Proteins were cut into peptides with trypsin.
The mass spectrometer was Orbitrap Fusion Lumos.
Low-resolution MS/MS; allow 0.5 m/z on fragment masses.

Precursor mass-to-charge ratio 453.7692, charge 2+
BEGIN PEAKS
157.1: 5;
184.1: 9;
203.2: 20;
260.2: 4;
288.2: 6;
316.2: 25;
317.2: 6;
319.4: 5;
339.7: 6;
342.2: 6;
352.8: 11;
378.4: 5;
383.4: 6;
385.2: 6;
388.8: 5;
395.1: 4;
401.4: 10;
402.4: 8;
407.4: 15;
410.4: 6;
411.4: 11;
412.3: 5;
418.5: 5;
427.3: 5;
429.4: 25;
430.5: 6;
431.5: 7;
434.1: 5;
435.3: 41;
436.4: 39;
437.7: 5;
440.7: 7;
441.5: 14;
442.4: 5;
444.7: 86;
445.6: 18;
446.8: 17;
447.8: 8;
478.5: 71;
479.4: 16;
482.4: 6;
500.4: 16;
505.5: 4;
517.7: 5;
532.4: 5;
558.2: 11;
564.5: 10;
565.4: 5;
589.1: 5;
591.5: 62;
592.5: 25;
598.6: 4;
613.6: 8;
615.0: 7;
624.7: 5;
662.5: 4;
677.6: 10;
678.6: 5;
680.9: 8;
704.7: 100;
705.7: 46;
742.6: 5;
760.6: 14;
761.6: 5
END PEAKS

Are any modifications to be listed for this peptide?
No.

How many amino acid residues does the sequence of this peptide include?
Its length is 8 residues.

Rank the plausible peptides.
1. SDLLAFLK (very strong)

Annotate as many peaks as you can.
ion	m/z
y3	407.4
y4	478.5
y5	591.5
y6	704.7
y7++	410.4
b2	203.2
b3	316.2
b4	429.4
b5	500.4
b7	760.6
b4-H2O	411.4
b5-H2O	482.4
b7-H2O	742.6
a3	288.2
a4 or y7-H2O++	401.4
precursor-H2O++	444.7
b4 M+1	430.5
y4 M+1	479.4
y5 M+1	592.5
y6 M+1	705.7
b7 M+1	761.6